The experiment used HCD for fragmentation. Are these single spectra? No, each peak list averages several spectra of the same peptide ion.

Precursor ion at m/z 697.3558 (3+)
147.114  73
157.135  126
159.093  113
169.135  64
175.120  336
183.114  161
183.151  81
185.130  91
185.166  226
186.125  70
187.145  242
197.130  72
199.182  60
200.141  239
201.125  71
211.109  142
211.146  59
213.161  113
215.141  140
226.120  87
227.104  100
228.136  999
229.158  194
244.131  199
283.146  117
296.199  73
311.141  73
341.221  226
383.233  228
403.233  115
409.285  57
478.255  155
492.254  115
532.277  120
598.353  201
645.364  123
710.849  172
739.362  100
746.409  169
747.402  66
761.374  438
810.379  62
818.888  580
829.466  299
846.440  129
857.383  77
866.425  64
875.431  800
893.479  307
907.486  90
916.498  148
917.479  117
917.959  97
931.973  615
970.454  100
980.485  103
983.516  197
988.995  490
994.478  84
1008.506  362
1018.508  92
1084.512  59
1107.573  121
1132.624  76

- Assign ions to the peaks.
  175.120 → y1 +R
403.233 → y3 +VE
532.277 → y4 +E
645.364 → y5 +I
746.409 → y6 +T
893.479 → y7 +F
1008.506 → y8 +D
1107.573 → y9 +V
818.888 → y14^2
875.431 → y15^2 +I
931.973 → y16^2 +I
988.995 → y17^2 +N
228.136 → b2 +IN
341.221 → b3 +I
846.440 → b8
492.254 → b9^2 +H
810.379 → y14-17^2
866.425 → y15-18^2
980.485 → y17-17^2
211.109 → b2-17
200.141 → a2
187.145 → internal TI-28
197.130 → internal TI-18
215.141 → internal TI
747.402 → y6 13C

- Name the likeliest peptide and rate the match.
  INIIDTPGHVDFTIEVER with a sodium ion in place of a proton (+21.982 Da) (unlocalised) (99%)

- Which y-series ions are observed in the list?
  y1, y3, y4, y5, y6, y7, y8, y9, y14, y15, y16 and y17.

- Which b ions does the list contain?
  b2, b3, b8 and b9.